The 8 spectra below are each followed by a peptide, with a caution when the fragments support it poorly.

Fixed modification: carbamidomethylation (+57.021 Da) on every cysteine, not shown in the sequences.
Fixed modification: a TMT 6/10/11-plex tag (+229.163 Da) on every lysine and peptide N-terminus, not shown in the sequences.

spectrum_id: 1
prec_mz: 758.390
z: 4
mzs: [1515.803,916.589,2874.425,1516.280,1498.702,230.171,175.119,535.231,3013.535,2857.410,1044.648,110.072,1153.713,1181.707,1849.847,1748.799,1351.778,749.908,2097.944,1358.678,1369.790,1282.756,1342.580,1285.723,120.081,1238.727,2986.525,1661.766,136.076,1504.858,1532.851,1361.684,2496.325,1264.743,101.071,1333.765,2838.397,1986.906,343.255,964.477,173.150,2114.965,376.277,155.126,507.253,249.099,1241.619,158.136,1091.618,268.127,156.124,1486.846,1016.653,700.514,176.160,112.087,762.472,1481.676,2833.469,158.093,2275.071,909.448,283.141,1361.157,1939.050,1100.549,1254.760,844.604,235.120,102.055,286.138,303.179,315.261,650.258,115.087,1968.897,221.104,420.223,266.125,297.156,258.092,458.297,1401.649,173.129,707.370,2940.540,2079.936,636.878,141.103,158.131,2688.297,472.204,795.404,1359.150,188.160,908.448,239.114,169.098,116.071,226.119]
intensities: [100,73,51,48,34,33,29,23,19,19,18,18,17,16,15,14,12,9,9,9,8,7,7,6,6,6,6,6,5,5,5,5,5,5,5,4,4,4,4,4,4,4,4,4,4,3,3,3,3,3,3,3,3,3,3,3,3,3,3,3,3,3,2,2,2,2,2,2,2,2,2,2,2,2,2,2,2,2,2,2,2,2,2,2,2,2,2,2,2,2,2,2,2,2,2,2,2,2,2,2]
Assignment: LKTDQHTSYPCSFKDCAER
Posterior probability: 99%
Other candidates: none
Mods: only the fixed ones; Protein's organism: Homo sapiens; Order taken from the database: T3-D4, S12-K14, C16-E18
Fragment matches:
  101.07 Imm-Q
  102.06 Imm-E
  110.07 Imm-H
  112.09 Imm-R-NH3
  120.08 Imm-F
  136.08 Imm-Y
  158.09 y1-NH3
  175.12 y1
  221.10 int(HT-H2O)
  230.17 cleaved tag
  239.11 int(HT)
  258.09 int(PC)
  266.13 int(QH)
  315.26 a1
  343.26 b1
  535.23 y4
  650.26 y5
  700.51 b2
  916.59 b4
  964.48 int(PCSFKD)
  1016.65 a5
  1044.65 b5
  1153.71 a6
  1181.71 b6
  1241.62 y8
  1254.76 a7
  1264.74 b7-H2O
  1282.76 b7
  1351.78 b8-H2O
  1369.79 b8
  1401.65 y9
  1481.68 y10-NH3
  1498.70 y10
  1504.86 a9
  1532.85 b9
  1661.77 y11
  1748.80 y12
  1849.85 y13
  1968.90 y14-H2O
  1986.91 y14
  2097.94 y15-NH3
  2114.97 y15
  2496.33 b15
  2688.30 y18

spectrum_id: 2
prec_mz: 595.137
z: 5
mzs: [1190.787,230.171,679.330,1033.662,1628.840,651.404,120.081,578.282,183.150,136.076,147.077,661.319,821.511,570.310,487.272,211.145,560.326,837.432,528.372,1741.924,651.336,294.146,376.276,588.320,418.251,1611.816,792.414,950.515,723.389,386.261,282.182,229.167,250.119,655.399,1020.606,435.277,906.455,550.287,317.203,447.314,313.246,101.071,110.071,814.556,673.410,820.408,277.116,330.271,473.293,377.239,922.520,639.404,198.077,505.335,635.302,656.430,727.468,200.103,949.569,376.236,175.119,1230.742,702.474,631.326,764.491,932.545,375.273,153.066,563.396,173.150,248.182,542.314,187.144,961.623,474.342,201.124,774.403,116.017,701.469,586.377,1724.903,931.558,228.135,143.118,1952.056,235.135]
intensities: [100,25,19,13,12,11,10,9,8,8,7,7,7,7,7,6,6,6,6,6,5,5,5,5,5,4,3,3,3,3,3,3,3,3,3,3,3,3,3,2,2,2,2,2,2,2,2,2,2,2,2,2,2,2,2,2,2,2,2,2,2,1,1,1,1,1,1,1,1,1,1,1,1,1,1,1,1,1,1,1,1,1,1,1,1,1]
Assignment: STCTINYSKDLPLAQGIKFQ
Posterior probability: 99%
Other candidates: none
Mods: only the fixed ones; Protein's organism: Homo sapiens; Order taken from the database: Y7-D10, P12-L13
Fragment matches:
  101.07 Imm-Q
  120.08 Imm-F
  136.08 Imm-Y
  147.08 y1
  230.17 cleaved tag
  277.12 y2-NH3
  282.18 int(PLA)
  294.15 y2
  317.20 b1
  418.25 b2
  528.37 int(GIK)
  542.31 int(SKD-H2O)
  550.29 a3
  560.33 int(SKD)
  578.28 b3
  586.38 int(KDL)
  651.34 a4
  651.40 y3
  656.43 int(QGIK)
  661.32 b4-H2O
  673.41 int(SKDL)
  679.33 b4
  723.39 int(YSKD)
  764.49 y4
  774.40 b5-H2O
  792.41 b5
  821.51 y5
  906.46 b6
  932.55 y6-NH3
  949.57 y6
  1020.61 y7
  1230.74 y9
  1611.82 b10-NH3
  1628.84 b10
  1724.90 b11-NH3
  1741.92 b11
  1952.06 b13

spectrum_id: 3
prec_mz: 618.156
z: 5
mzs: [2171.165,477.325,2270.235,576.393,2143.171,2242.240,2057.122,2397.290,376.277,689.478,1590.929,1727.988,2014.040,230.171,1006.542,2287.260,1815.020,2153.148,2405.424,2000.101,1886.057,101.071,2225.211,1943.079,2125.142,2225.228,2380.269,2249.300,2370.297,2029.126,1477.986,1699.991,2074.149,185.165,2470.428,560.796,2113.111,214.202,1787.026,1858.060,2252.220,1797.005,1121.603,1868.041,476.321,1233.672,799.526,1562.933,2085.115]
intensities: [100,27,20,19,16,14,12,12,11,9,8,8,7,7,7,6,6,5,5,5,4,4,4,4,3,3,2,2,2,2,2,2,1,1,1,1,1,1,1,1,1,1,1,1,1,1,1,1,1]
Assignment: CGSKDNIKHSAGGGNVQIVTK
Posterior probability: 99%
Other candidates: none
Mods: only the fixed ones; Protein's organism: Homo sapiens; Order taken from the database: C1-D5
Fragment matches:
  101.07 Imm-Q
  230.17 cleaved tag
  376.28 y1
  477.33 y2
  560.80 b6++
  576.39 y3
  689.48 y4
  799.53 y5-H2O
  1006.54 b5
  1233.67 b7
  1562.93 a8
  1590.93 b8
  1699.99 a9
  1727.99 b9
  1787.03 a10
  1797.01 b10-H2O
  1815.02 b10
  1858.06 a11
  1868.04 b11-H2O
  1886.06 b11
  1943.08 b12
  2000.10 b13
  2029.13 a14
  2057.12 b14
  2143.17 a15
  2153.15 b15-H2O
  2171.17 b15
  2242.24 a16
  2252.22 b16-H2O
  2270.24 b16
  2380.27 b17-H2O

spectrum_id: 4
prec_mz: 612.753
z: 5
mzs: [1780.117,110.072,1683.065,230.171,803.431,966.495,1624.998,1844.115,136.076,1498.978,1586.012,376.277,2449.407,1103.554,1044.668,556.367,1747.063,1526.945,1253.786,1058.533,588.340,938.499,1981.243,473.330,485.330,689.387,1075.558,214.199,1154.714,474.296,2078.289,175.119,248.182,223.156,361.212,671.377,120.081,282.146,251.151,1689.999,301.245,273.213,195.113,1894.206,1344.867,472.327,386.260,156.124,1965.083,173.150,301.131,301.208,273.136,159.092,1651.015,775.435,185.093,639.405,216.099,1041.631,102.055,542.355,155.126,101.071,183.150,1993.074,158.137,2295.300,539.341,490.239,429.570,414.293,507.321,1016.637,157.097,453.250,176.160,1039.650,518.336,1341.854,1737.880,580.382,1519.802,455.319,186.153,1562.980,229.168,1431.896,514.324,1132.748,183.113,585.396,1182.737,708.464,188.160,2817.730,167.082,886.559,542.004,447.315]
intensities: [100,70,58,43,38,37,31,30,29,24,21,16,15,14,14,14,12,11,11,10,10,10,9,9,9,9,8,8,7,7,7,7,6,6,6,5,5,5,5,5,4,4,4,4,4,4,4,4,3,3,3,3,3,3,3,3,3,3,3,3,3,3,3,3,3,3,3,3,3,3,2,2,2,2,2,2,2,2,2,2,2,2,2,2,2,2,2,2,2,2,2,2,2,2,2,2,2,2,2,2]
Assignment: MLNTNYHLPPSPKPM(ox)KMK
Posterior probability: 95%
Other candidates: none
Mods: oxidation on M15; Protein's organism: Homo sapiens; Order taken from the database: P10-S11, P12-K16
Fragment matches:
  110.07 Imm-H
  136.08 Imm-Y
  230.17 cleaved tag
  282.15 int(PPS)
  361.21 b1
  376.28 y1
  474.30 b2
  507.32 y2
  542.36 int(SPK)
  588.34 b3
  639.41 int(PSPK)
  671.38 b4-H2O
  689.39 b4
  775.44 a5
  803.43 b5
  938.50 a6
  966.50 b6
  1044.67 y5-CH4SO
  1075.56 a7
  1103.55 b7
  1498.98 y7-CH4SO
  1562.98 y7
  1586.01 y8-CH4SO
  1683.07 y9-CH4SO
  1747.06 y9
  1780.12 y10-CH4SO
  1844.12 y10

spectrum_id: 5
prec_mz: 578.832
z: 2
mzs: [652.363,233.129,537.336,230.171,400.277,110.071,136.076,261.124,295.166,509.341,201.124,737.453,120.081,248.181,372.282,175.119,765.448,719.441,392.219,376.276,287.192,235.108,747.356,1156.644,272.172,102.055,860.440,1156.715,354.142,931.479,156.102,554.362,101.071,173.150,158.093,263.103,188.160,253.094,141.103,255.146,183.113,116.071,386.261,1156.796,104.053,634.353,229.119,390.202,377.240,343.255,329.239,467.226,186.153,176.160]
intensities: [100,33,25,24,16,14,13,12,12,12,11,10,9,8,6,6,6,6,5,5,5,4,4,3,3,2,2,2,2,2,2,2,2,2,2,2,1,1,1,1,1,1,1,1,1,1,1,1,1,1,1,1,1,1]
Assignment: GLHDIPYL
Posterior probability: 75%
Other candidates: none
Fragment matches:
  110.07 Imm-H
  136.08 Imm-Y
  201.12 int(DI-CO)
  229.12 int(DI)
  230.17 cleaved tag
  233.13 int(PY-CO)
  253.09 int(HD)
  261.12 int(PY)
  287.19 b1
  295.17 y2
  372.28 a2
  392.22 y3
  400.28 b2
  509.34 a3
  537.34 b3
  634.35 b4-H2O
  652.36 b4
  737.45 a5
  765.45 b5

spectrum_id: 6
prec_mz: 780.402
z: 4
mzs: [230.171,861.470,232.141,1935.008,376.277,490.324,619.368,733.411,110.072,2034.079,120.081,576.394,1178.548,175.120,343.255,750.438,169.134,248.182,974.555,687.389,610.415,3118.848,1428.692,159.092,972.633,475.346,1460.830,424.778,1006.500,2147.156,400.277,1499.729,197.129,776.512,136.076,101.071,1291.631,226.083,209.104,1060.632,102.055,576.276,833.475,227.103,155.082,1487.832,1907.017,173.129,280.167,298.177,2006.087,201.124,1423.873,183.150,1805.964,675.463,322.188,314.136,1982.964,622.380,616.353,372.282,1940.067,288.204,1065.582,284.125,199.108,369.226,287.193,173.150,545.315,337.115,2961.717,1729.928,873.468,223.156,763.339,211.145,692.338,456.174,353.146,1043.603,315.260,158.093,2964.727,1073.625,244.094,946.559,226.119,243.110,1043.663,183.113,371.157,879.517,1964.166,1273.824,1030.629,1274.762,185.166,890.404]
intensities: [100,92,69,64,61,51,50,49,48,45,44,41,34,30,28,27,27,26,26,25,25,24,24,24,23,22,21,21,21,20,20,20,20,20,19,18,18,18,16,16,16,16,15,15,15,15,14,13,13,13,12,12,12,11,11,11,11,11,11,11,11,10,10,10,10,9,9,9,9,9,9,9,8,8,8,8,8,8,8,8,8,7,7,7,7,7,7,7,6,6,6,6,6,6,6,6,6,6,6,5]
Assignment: not identified

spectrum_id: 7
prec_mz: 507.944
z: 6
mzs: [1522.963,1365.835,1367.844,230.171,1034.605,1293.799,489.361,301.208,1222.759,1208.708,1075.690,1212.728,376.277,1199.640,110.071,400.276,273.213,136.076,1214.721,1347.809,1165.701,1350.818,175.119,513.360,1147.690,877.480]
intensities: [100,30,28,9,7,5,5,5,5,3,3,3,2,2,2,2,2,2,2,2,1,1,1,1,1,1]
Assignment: unassigned

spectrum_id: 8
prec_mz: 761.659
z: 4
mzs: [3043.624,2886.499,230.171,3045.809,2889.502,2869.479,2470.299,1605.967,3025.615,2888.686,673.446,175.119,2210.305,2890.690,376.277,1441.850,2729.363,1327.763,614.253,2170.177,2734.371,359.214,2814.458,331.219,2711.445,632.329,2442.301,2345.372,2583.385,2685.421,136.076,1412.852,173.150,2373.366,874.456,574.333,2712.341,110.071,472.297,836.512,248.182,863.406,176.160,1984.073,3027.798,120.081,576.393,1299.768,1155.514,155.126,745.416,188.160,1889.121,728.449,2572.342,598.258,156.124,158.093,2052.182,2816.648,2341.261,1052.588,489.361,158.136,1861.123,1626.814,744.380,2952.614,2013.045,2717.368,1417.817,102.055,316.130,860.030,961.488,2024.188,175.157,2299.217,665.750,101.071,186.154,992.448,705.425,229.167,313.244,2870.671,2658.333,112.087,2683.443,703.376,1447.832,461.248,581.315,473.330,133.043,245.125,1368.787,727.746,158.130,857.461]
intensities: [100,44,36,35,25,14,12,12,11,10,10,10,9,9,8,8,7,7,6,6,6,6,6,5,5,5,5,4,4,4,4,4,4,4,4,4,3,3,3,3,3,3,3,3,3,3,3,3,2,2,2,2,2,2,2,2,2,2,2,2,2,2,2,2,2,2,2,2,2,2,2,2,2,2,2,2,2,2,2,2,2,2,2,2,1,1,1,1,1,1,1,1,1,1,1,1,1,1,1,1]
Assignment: ELCLESVKNKYECEIQASR
Posterior probability: 99%
Other candidates: none
Mods: only the fixed ones; Protein's organism: Homo sapiens; Order taken from the database: N9-K10, A17-S18
Fragment matches:
  101.07 Imm-Q
  102.06 Imm-E
  112.09 Imm-R-NH3
  133.04 Imm-C(cam)
  136.08 Imm-Y
  158.09 y1-NH3
  175.12 y1
  230.17 cleaved tag
  245.13 y2-NH3
  331.22 a1
  359.21 b1
  461.25 y4
  472.30 b2
  574.33 y5
  632.33 b3
  703.38 y6
  727.75 b12+++
  745.42 b4
  863.41 y7
  874.46 b5
  961.49 b6
  992.45 y8
  1155.51 y9
  1417.82 b8
  1626.81 y11
  1861.12 a10
  1889.12 b10
  1984.07 y12
  2024.19 a11
  2052.18 b11
  2170.18 y14
  2299.22 y15
  2341.26 b13
  2442.30 a14
  2470.30 b14
  2572.34 y17
  2583.39 b15
  2683.44 a16
  2685.42 y18
  2711.45 b16
  3043.62 prec

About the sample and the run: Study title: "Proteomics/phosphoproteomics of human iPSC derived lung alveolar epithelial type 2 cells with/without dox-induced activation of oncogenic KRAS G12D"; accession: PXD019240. Organism(s): Homo sapiens. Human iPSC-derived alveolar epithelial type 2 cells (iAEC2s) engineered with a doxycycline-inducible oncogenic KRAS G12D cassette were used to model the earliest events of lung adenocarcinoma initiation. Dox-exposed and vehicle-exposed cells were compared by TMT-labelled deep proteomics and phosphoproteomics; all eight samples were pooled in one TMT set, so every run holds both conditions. Digestion was done with trypsin. Run on Q Exactive HF-X. The peak lists were processed by MaxQuant, which moves fragments of known charge to their 1+ m/z.